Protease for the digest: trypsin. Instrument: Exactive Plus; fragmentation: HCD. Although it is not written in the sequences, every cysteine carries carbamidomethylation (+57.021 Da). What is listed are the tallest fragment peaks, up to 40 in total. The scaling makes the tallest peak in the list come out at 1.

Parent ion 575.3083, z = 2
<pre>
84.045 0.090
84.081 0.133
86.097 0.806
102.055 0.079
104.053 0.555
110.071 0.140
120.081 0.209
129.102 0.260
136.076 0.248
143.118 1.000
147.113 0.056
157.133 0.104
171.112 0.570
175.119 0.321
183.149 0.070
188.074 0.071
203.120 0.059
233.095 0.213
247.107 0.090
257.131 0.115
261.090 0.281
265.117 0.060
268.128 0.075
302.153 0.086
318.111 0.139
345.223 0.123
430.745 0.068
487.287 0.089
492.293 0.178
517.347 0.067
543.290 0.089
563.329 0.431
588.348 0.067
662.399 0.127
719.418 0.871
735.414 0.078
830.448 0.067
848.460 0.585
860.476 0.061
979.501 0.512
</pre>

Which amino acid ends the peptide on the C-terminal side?
R = arginine.

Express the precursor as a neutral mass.
Evaluating 2 × (m/z − 1.00728) gives 1148.602 Da.

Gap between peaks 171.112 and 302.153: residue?
The gap is 131.041, which matches methionine (M), residue mass 131.040.

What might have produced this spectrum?
AVMEGVAFGLR (prob. 99%)

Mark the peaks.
{"175.12": "y1", "345.22": "y3", "492.29": "y4", "563.33": "y5", "662.40": "y6", "719.42": "y7", "848.46": "y8", "979.50": "y9", "171.11": "b2", "302.15": "b3", "830.45": "y8-H2O", "143.12": "a2", "233.10": "int(ME-CO)", "261.09": "int(ME)", "318.11": "int(MEG)", "84.05": "imm. E-H2O", "86.10": "imm. L/I", "102.06": "imm. E", "104.05": "imm. M", "120.08": "imm. F"}

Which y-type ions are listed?
y1, y3, y4, y5, y6, y7, y8 and y9.

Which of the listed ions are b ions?
b2 and b3.

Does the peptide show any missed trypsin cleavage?
Zero missed sites.

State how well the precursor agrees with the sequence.
Theory gives m/z 575.3079; the error is then +0.7 ppm.